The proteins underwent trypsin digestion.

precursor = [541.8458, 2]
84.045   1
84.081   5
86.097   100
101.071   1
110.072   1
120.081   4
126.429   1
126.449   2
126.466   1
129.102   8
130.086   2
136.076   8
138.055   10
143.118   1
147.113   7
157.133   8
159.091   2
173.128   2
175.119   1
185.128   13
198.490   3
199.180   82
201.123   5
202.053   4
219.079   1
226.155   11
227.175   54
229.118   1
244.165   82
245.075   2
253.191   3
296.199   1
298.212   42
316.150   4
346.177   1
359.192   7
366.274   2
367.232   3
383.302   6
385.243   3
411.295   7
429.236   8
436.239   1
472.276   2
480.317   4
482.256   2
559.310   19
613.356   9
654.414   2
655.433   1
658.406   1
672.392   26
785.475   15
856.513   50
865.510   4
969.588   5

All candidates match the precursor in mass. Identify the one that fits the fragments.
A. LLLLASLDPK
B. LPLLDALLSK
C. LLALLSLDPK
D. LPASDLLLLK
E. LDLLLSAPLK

C fits best. b and y ions with a match: 8 for A, 2 for B, 12 for C, 2 for D and 3 for E.

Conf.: very high
Assigned peaks: 147.11: y1 +K, 244.17: y2 +P, 359.19: y3 +D, 472.28: y4 +L, 559.31: y5 +S, 672.39: y6 +L, 785.48: y7 +L, 856.51: y8 +A, 969.59: y9 +L, 227.18: b2 +LL, 298.21: b3 +A, 411.30: b4 +L, 129.10: y1-H2O, 130.09: y1-NH3, 226.16: y2-H2O, 199.18: a2, 383.30: a4, 157.13: internal-LA-CO, 173.13: internal-LS-CO, 185.13: internal-LA, 201.12: internal-LS, 229.12: internal-LD, 316.15: internal-SLD, 385.24: internal-ALLS, 429.24: internal-LSLD, 84.08: immonium K-NH3, 86.10: immonium L/I